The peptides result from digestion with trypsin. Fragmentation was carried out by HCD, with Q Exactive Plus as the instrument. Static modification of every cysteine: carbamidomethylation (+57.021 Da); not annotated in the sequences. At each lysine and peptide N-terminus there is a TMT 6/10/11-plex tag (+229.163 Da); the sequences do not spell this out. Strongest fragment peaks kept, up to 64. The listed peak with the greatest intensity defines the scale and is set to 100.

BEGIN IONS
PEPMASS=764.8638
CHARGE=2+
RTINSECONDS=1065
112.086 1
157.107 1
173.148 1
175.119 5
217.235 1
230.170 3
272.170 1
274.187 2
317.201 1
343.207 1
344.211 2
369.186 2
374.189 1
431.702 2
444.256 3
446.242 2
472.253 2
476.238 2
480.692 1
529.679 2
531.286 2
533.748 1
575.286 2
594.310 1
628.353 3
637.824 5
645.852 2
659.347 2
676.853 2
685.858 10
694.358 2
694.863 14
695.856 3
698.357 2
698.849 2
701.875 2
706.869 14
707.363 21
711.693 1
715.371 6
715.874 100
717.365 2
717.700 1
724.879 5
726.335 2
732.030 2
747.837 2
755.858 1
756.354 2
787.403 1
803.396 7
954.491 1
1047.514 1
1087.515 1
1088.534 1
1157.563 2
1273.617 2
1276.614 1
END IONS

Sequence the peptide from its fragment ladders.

The precursor appears at m/z 764.8638 with charge 2+; its neutral mass is 1527.713 Da.

Start at 19.018 (water plus a proton) and follow the y series from the C-terminus:
y1 175.119: +156.101 = R
y2 274.187: +99.068 = V
y ion 726.335: +452.148 = unidentified residues
From: last y ion; to: whole peptide (MH+); difference: 802.39 = unidentified residues

The b ions, taken from the N-terminus, build up from a proton (1.007):
b1 317.201: +316.194 = S with the terminal +229.16
b2 446.242: +129.041 = E
b3 575.286: +129.044 = E
b5 803.396: +228.110 = a gap that fits D + L/I, or E + V, or M + P (order open)
b7 1088.534: +285.138 = a gap that fits E + R, or V + W (order open)
MH+ minus water minus the last b ion: 422.18 = unidentified residues

Joining the ladders at b 1088.534 and y 274.187: 167.01 = S(+79.97)

From these steps alone: SEE[228.110 Da][285.138 Da]S[Phospho]VR.

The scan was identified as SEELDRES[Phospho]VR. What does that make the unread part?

228.110: LD, 228.111 by calculation
285.138: RE, 285.144 by calculation
The peptide's calculated mass is 1527.713 Da.

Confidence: 0.99
Assigned peaks:
112.086: R-NH3 immonium
157.107: y1-H2O
175.119: y1
230.170: tag ion
274.187: y2
317.201: b1
343.207: y3-H3PO4
446.242: b2
472.253: y4-H3PO4
575.286: b3
628.353: y5-H3PO4
715.874: p-H3PO4++
726.335: y5
755.858: p-H2O++
756.354: p-NH3++
803.396: b5
1088.534: b7
1157.563: b8-H3PO4